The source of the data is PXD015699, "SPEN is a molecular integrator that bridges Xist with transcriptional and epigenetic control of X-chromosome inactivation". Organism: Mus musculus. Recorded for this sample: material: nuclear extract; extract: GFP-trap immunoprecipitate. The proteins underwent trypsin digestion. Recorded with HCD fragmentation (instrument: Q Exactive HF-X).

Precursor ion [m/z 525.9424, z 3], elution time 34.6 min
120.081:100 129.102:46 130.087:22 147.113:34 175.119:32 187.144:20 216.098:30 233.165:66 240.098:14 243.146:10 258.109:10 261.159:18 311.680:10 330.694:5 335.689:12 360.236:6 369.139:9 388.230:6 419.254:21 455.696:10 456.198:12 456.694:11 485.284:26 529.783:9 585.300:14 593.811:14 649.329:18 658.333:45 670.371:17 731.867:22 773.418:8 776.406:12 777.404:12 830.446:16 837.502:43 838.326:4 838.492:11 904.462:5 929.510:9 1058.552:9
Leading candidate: LFEQEVAQREAQK (confidence 0.99)
Explained intensity: 60%
Bond coverage: 7 of 12
Protein's organism: Mus musculus
Measured neutral mass: 1574.805 Da
Order not shown by the fragments: A7-Q12
Assigned peaks:
120.081 100 immonium F
129.102 46 y1-H2O
130.087 22 y1-NH3
147.113 34 y1
175.119 32 none
187.144 20 none
216.098 30 none
233.165 66 a2
240.098 14 int EQ-H2O
243.146 10 b2-H2O
258.109 10 int EQ
261.159 18 b2
311.680 10 none
330.694 5 none
335.689 12 none
360.236 6 none
369.139 9 none
388.230 6 none
419.254 21 none
455.696 10 none
456.198 12 none
456.694 11 none
485.284 26 none
529.783 9 y9++
585.300 14 y10-NH3++
593.811 14 y10++
649.329 18 y11-H2O++
658.333 45 y11++
670.371 17 none
731.867 22 y12++
773.418 8 none
776.406 12 none
777.404 12 none
830.446 16 y7
837.502 43 none
838.326 4 none
838.492 11 none
904.462 5 none
929.510 9 y8
1058.552 9 y9